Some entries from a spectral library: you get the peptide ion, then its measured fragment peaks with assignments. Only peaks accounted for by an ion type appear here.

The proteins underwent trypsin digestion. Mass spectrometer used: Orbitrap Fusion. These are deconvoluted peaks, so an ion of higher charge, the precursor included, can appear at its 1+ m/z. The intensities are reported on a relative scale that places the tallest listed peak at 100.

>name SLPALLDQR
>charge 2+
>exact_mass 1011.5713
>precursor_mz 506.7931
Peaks
173.129: 85 [a2]
175.119: 23 [y1]
201.123: 18 [b2]
282.182: 21 [LPA internal]
303.178: 86 [y2]
531.287: 22 [y4]
644.371: 41 [y5]
715.406: 33 [y6]
812.464: 100 [y7]
ID confidence: 99%

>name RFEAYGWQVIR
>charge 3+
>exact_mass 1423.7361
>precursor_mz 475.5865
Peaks
120.081: 100 [imm F]
136.076: 51 [imm Y]
159.092: 75 [imm W]
175.120: 17 [y1]
216.114: 7 [GW-28 internal]
244.108: 5 [GW internal]
288.203: 10 [y2]
387.272: 23 [y3]
433.218: 13 [b3]
498.305: 14 [y4-17]
504.259: 26 [b4]
515.331: 30 [y4]
639.323: 5 [a5]
667.321: 7 [b5]
696.346: 5 [a6]
701.406: 6 [y5]
724.342: 32 [b6]
758.431: 7 [y6]
ID confidence: 99%

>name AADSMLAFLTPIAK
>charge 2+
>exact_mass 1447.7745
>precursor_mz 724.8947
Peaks
115.087: 14 [a2]
120.081: 86 [imm F]
129.103: 11 [y1-18]
143.082: 19 [b2]
201.124: 9 [y2-17]
218.150: 17 [y2]
233.164: 13 [FL-28 internal]
258.108: 15 [b3]
261.160: 15 [FL internal]
282.183: 7 [PIA internal]
345.139: 14 [b4]
428.286: 100 [y4]
529.337: 21 [y5]
642.422: 10 [y6]
789.482: 16 [y7]
860.521: 44 [y8]
973.611: 18 [y9]
ID confidence: 99%

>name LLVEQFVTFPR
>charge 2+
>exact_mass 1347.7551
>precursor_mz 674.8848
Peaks
120.081: 58 [imm F]
175.119: 41 [y1]
199.180: 84 [a2]
201.124: 26 [VT internal]
227.176: 100 [b2]
272.172: 30 [y2]
520.279: 19 [y4]
766.423: 34 [y6]
894.471: 44 [y7]
1023.513: 47 [y8]
1122.590: 34 [y9]
ID confidence: 99%